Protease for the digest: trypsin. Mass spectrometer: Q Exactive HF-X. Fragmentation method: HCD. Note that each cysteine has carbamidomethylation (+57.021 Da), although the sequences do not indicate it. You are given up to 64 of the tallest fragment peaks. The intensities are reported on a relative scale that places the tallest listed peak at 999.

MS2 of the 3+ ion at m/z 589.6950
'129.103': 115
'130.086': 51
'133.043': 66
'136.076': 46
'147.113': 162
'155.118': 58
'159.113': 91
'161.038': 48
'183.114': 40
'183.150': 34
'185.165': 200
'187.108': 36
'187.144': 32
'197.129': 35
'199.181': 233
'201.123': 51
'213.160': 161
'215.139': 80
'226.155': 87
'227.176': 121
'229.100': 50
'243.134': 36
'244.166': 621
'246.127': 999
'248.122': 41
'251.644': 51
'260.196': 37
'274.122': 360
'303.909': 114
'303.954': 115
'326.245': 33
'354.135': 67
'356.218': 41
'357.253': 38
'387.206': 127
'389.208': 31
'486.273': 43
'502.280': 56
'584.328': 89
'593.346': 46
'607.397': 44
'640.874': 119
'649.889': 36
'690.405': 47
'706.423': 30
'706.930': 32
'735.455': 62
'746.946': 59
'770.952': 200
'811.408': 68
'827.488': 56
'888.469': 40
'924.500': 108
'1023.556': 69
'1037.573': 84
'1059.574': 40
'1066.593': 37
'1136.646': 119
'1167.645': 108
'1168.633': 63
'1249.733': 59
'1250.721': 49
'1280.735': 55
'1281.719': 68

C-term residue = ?
Lysine, symbol K.

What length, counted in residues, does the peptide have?
15 residues.

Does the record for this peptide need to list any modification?
Modifications to report: none.

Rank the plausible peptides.
LLELLALLDREDILK
Estimated probability: 99%

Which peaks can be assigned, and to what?
147.113: y1
260.196: y2
187.144: y3++
888.469: y7
593.346: y10++
649.889: y11++
706.423: y12++
770.952: y13++
827.488: y14++
227.176: b2
356.218: b3
129.103: y1-H2O
130.086: y1-NH3
199.181: a2
706.930: y12++ isotope

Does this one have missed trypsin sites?
1, on the C-terminal side of R10.

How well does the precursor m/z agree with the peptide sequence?
Expected m/z 589.6924; deviation +4.4 ppm.

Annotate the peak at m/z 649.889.
The peak at m/z 649.889 belongs to y11++, i.e. the last 11 residues (LALLDREDILK), charge 2+.

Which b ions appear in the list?
b2 and b3.